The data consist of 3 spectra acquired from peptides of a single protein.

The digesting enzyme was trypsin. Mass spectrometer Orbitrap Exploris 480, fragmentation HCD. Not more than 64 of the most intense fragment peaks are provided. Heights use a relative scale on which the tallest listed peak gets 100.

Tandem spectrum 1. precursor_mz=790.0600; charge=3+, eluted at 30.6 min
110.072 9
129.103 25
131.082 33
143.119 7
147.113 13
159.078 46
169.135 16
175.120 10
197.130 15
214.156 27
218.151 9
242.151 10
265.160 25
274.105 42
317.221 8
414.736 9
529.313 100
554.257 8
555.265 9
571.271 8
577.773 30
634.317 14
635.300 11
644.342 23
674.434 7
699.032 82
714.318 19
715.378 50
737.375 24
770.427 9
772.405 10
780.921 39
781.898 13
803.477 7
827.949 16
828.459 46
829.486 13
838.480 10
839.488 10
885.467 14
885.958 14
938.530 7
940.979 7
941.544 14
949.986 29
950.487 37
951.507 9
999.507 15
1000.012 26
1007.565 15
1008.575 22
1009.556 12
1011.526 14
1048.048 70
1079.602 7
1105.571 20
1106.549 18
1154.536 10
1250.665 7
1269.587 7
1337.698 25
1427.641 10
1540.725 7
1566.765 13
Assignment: SADPVEDDRLAEELLADPKER
ID confidence: high, 99%
Peak annotations:
mz,ion
131.082,a2
159.078,b2
169.135,internal PV-CO
175.120,y1
197.130,internal PV
265.160,y4^2
274.105,b3
414.736,y7^2
529.313,y4
644.342,y5
699.032,y18^3
714.318,b13^2
715.378,y6
737.375,y19^3
770.427,y13^2
827.949,y14^2
828.459,y7
885.467,y15^2
940.979,y16-H2O^2
941.544,y8
949.986,y16^2
950.487,y16^2 M+1
999.507,y17^2
1000.012,y17^2 M+1
1048.048,y18^2
1105.571,y19^2
1427.641,b13
1540.725,b14

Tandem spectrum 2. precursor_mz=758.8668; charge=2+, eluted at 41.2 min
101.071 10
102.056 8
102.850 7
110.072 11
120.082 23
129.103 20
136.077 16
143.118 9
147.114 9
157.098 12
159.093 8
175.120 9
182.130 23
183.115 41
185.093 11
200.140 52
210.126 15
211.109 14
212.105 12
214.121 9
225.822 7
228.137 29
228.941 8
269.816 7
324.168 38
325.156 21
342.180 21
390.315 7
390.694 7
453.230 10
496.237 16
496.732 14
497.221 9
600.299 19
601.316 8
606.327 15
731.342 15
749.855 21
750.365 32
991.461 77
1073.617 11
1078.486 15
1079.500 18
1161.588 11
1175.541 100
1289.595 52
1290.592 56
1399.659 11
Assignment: QVNPSPYMFFMR
ID confidence: high, 99%
Peak annotations:
mz,ion
101.071,a1
120.082,Imm-F
136.077,Imm-Y
157.098,internal PS-CO
175.120,y1
185.093,internal PS
200.140,a2
210.126,b2-H2O
211.109,b2-NH3
212.105,internal NP
214.121,internal VN
228.137,b2
324.168,b3-H2O
325.156,b3-NH3
342.180,b3
453.230,y3
496.237,y7^2
600.299,y4
731.342,y5
749.855,parent-H2O^2
991.461,y7
1078.486,y8
1175.541,y9
1289.595,y10
1290.592,y10 M+1

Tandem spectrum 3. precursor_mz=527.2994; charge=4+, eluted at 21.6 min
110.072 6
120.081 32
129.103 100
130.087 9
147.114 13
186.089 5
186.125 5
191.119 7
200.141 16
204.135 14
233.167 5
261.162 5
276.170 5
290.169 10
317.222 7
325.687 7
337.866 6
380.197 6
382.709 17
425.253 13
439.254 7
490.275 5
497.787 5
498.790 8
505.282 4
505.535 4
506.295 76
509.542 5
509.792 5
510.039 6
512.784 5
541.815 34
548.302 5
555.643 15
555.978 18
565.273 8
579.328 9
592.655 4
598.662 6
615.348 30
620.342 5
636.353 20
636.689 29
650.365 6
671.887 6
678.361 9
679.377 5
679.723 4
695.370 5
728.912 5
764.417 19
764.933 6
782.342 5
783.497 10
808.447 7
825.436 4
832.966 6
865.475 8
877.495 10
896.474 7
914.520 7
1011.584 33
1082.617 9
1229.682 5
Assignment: AKIEHANIFAPMNRPVLGK
ID confidence: high, 99%
Peak annotations:
mz,ion
110.072,Imm-H
120.081,Imm-F
129.103,y1-H2O
130.087,y1-NH3
147.114,y1
186.089,internal AN
186.125,y2-H2O
200.141,b2
204.135,y2
233.167,internal IF-CO
261.162,internal IF
290.169,b5^2
317.222,y3
325.687,b6^2
337.866,y9^3
380.197,internal IEH
382.709,b7^2
439.254,b8^2
497.787,y9-NH3^2
506.295,y9^2
509.542,y18^4
509.792,y18^4 M+1
510.039,y18^4 M+2
512.784,b9^2
541.815,y10^2
548.302,b10^2
555.643,y15^3
555.978,y15^3 M+1
579.328,b5
598.662,y16^3
615.348,y11^2
636.353,y17^3
636.689,y17^3 M+1
650.365,b6
671.887,y12^2
695.370,internal PMNRPV
728.912,y13^2
764.417,b7
783.497,y7
832.966,y15^2
877.495,b8
914.520,y8
1011.584,y9
1082.617,y10
1229.682,y11

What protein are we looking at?
Anthranilate synthase component I (C3Y92_17745, A0A4P6HU30, Solidesulfovibrio carbinolicus).

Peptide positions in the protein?
AKIEHANIFAPMNRPVLGK (171-189), QVNPSPYMFFMR (241-252), SADPVEDDRLAEELLADPKER (286-306).

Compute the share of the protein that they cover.
They cover 52 of 472 residues (11%).